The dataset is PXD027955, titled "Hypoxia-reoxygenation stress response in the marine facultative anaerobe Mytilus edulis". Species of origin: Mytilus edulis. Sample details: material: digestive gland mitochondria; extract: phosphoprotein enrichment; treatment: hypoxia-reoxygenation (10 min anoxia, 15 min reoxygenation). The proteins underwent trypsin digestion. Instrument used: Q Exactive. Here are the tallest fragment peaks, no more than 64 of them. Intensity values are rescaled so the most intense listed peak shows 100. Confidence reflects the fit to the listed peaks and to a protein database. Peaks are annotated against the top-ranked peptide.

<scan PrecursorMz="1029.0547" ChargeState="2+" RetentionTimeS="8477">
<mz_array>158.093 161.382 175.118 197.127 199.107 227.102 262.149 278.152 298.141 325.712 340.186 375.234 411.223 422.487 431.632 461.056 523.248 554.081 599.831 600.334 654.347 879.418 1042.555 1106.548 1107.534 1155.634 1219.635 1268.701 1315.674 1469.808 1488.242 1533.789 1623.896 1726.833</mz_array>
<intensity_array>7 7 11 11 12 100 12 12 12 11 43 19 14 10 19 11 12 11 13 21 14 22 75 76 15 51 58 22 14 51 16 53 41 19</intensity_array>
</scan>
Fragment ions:
- y1-NH3, 158.09
- y1, 175.12
- y2, 262.15
- APE internal, 298.14
- PEI internal, 340.19
- y3, 375.23
- b4, 411.22
- PEISNL internal, 654.35
- y7, 879.42
- y9-CH4SO, 1042.56
- y9, 1106.55
- y10-CH4SO, 1155.63
- y10, 1219.64
- y13, 1533.79
Best match: IAPEISNLINLM(ox)ELDISR
Reliability: 0.90
Could also be: none found
Modified residues: oxidation on M12
Monoisotopic mass: 2056.0874 Da
Mass error: +3.6 ppm
Share of listed intensity explained: 52%
Taxon: Mytilus edulis
Order taken from the database: I1-E4, S6-L8, N10-L11, M12-D15